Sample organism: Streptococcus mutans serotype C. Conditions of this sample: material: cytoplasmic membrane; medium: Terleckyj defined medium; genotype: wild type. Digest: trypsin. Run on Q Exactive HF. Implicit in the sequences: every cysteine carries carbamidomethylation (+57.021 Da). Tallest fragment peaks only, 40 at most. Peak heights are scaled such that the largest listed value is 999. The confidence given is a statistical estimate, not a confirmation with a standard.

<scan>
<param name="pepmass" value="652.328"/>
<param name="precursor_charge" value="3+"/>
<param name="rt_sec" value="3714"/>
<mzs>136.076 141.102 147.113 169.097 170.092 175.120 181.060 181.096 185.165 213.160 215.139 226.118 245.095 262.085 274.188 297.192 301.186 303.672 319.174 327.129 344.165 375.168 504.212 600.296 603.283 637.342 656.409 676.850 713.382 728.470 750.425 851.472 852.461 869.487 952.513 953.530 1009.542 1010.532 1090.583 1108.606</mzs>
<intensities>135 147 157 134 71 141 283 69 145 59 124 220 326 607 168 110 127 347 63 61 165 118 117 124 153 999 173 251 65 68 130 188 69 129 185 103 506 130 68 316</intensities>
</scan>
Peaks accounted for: 175.120 = y1, 274.188 = y2, 637.342 = y5, 319.174 = y5(2+), 750.425 = y6, 851.472 = y7, 952.513 = y8, 1009.542 = y9, 1108.606 = y10, 676.850 = y12(2+), 262.085 = b2, 375.168 = b3, 504.212 = b4, 603.283 = b5, 215.139 = internal-TI, 245.095 = internal-PM[Oxidation], 344.165 = internal-VPM[Oxidation]
First choice: NM[Oxidation]IEVPM[Oxidation]VGTTIPHEVR
Match confidence: 99%
Also possible: n/a
Modified residues: oxidation on M2 and oxidation on M7
Explained intensity: 60%
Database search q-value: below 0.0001
Organism: Streptococcus mutans
Residues whose order the peaks leave open: N1-M2, P6-M7, P13-E15